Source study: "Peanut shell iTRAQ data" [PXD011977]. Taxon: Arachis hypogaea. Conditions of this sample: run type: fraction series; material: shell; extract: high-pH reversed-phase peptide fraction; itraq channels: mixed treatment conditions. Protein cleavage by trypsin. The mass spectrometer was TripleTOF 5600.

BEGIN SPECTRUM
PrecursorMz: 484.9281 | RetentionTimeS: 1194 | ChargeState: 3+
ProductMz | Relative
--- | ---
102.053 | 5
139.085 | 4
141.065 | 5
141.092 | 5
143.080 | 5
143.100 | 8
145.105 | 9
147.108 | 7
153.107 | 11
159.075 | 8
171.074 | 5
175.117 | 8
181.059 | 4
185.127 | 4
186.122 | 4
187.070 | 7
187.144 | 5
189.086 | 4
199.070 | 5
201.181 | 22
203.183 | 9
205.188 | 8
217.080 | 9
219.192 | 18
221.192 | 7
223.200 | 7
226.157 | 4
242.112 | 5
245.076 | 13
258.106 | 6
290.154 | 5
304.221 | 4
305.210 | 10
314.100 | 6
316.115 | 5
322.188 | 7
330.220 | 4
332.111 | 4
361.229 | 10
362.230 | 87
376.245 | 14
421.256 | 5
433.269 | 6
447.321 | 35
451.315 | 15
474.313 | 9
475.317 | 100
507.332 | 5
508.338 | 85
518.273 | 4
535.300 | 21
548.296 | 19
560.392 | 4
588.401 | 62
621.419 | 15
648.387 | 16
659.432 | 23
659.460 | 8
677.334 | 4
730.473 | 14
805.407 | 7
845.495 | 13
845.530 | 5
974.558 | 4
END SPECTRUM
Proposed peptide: (itraq8)-AGDEQLNVFR
Certainty: fairly confident
Could also be: none in contention
Modified residues: an iTRAQ 8-plex tag on the N-terminus
Calculated mass: 1451.7675 Da
Matched intensity: 15%
Cleavages seen: 9 of 9
Order not fixed by the main ion series: none
What each peak is:
102.05 → immonium E
175.12 → y1
305.21 → whole tag
322.19 → y2
376.25 → b1
421.26 → y3
433.27 → b2
518.27 → y4-NH3
535.30 → y4
548.30 → b3
648.39 → y5
677.33 → b4
805.41 → b5